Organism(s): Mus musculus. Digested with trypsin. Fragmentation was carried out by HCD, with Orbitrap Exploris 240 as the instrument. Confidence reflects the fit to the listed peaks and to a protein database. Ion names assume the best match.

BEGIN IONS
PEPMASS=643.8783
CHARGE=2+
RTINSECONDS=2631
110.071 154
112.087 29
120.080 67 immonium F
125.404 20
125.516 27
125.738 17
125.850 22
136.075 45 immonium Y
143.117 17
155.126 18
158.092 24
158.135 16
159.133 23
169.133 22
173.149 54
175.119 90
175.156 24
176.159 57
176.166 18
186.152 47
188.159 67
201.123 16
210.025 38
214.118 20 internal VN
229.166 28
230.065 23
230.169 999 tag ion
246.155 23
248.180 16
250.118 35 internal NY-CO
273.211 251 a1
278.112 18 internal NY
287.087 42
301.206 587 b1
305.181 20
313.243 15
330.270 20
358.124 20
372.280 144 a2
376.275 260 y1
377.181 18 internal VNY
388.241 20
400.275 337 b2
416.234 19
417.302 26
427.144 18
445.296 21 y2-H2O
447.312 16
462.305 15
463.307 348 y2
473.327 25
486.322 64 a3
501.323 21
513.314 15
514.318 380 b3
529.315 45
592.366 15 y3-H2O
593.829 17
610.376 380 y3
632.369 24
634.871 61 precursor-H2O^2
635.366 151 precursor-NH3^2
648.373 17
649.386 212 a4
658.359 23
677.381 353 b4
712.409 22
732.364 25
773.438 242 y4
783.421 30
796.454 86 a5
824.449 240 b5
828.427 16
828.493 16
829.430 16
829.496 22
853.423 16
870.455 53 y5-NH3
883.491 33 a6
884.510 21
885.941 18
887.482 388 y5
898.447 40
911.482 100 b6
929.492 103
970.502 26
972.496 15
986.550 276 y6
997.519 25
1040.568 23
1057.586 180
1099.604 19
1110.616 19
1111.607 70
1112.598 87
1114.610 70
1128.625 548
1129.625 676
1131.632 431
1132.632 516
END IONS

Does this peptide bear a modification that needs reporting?
Yes. Modification entry: a TMT 6/10/11-plex tag on the N-terminus and a TMT 6/10/11-plex tag on K7.

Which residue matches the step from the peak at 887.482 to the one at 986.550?
The peaks are 99.068 apart, matching valine (V) with residue mass 99.068.

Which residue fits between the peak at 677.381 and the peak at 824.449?
Observed 147.068, residue mass 147.068, matched to phenylalanine (F).

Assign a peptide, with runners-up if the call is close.
* [+229.1629]-AVNYFSK[+229.1629] (0.99)

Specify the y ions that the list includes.
y1, y2, y3, y4, y5 and y6.

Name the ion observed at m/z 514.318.
m/z 514.318 corresponds to b3, i.e. the first 3 residues (AVN), charge 1+.

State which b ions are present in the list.
b1, b2, b3, b4, b5 and b6.